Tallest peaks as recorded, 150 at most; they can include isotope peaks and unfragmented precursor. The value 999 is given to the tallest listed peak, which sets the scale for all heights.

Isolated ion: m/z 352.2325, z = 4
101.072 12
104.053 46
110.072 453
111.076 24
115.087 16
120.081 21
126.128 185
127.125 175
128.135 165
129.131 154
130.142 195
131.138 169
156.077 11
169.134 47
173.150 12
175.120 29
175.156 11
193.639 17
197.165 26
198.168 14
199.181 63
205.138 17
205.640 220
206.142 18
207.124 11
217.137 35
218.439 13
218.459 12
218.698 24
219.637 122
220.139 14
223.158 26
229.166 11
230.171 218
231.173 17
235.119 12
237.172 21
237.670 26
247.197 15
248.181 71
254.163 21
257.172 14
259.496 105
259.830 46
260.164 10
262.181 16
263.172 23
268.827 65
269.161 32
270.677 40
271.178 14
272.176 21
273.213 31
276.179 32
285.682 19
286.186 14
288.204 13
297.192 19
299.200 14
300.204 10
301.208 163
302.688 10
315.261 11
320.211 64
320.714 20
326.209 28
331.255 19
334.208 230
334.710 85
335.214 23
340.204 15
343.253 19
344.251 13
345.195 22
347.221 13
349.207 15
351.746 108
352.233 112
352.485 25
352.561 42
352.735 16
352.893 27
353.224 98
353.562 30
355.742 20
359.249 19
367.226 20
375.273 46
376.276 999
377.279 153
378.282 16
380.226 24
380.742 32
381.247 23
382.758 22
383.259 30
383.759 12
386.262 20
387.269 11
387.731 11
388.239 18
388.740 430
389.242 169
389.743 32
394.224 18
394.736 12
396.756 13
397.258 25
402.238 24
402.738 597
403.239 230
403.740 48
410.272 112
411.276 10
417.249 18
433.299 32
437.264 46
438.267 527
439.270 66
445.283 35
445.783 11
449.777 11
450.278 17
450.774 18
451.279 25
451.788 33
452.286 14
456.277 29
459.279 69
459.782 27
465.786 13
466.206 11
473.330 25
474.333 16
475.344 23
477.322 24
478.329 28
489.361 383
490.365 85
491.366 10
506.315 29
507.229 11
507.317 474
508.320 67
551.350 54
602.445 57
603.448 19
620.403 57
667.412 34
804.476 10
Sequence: [TMT6plex]-RSPPHLIK[TMT6plex] (0.99)
PTMs: a TMT 6/10/11-plex tag on the N-terminus and a TMT 6/10/11-plex tag on K8
Error: +2.7 ppm
Explained intensity: 53%
Backbone bonds with an ion: 6 of 7
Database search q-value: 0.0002
Residues whose order the peaks leave open: S2-P3
Assigned peaks:
110.072  immonium H
111.076  immonium H iso1
126.128  reporter
127.125  reporter
128.135  reporter
129.131  reporter
130.142  reporter
131.138  reporter
193.639  b_1²⁺
207.124  int PH-CO
230.171  cleaved tag
231.173  cleaved tag iso1
235.119  int PH
268.827  b_5³⁺
269.161  b_5³⁺ iso1
285.682  b_3²⁺
286.186  b_3²⁺ iso1
334.208  b_4²⁺
334.710  b_4²⁺ iso1
335.214  b_4²⁺ iso2
352.233  parent⁴⁺
352.485  parent⁴⁺ iso1
352.735  parent⁴⁺ iso2
359.249  y_1-NH3
376.276  y_1
377.279  y_1 iso1
378.282  y_1 iso2
394.224  b_5-NH3²⁺
402.738  b_5²⁺
403.239  b_5²⁺ iso1
403.740  b_5²⁺ iso2
410.272  y_5-NH3²⁺
450.278  b_6-H2O²⁺
456.277  b_2-NH3
459.279  b_6²⁺
459.782  b_6²⁺ iso1
489.361  y_2
490.365  y_2 iso1
491.366  y_2 iso2
602.445  y_3
603.448  y_3 iso1
667.412  b_4

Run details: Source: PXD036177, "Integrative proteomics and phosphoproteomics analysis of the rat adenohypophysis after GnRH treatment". Sample from Rattus norvegicus. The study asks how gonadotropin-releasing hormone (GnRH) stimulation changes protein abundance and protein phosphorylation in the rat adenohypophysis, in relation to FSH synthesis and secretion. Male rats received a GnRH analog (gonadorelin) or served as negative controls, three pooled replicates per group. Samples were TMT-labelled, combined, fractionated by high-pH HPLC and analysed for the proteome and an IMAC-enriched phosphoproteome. Experimental condition: material: adenohypophysis; multiplexed conditions: negative control and GnRH (gonadorelin) treated. Peptides were generated by digestion with trypsin. Note that the data were acquired on Q Exactive HF with HCD fragmentation.